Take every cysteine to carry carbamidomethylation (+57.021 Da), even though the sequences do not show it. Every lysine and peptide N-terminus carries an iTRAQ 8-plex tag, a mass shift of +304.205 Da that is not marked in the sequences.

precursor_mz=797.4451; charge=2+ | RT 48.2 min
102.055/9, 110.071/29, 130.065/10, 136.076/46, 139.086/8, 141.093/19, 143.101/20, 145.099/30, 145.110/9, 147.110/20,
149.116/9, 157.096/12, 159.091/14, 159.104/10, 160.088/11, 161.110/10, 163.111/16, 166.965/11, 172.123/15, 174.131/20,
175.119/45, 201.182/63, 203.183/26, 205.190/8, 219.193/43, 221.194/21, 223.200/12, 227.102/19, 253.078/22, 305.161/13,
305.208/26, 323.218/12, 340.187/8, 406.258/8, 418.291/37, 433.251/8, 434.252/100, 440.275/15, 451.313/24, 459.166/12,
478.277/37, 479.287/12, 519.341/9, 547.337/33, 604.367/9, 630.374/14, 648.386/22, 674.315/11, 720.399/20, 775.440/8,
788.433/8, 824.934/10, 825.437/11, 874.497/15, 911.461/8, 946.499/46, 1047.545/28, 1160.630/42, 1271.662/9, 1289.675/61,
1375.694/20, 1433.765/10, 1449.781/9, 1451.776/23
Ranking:
1. EITPELEGVFR - 0.99
Calculated monoisotopic mass: 1592.8717 Da
Error: +2.5 ppm
Intensity explained: 33%
Organism: Penaeus vannamei
Assignments: 102.055 imm E, 175.119 y1+, 305.161 y2-NH3+, 340.187 internal-PEL, 406.258 a1+, 434.252 b1+, 478.277 y4+, 519.341 a2+, 547.337 b2+, 630.374 b3-H2O+, 648.386 b3+, 720.399 y6+, 788.433 precursor-H2O++, 946.499 y8+, 1047.545 y9+, 1160.630 y10+

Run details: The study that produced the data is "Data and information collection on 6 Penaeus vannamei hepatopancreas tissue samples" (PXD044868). Sample origin: Penaeus vannamei. Sample details: material: hepatopancreas; treatment: white spot syndrome virus infection; time: 12 h post infection. The proteins underwent trypsin digestion. Mass spectrometer: Q Exactive HF.